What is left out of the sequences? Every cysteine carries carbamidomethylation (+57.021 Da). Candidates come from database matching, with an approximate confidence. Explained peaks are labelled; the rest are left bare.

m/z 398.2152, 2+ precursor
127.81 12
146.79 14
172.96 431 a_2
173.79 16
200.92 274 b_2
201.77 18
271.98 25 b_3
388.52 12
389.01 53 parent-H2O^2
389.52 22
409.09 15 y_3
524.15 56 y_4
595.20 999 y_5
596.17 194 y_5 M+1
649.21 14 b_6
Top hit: SLADYVK
Conf.: 0.99
Modified residues: none
Calculated mass: 794.4174 Da
Explained intensity: 96%
Backbone bonds with an ion: 4 of 6
Precursor neutral mass: 794.416 Da
Residues whose order the peaks leave open: S1-L2, Y5-V6

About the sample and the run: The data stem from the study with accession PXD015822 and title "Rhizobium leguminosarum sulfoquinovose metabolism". Taxonomy: Rhizobium cf. leguminosarum. The sample: material: whole cell lysate; treatment: sulfoquinovose. For digestion, trypsin was used. Fragmentation was carried out by CID, with LTQ Orbitrap Elite as the instrument. Fragment masses are of low resolution, good to about 0.5 m/z.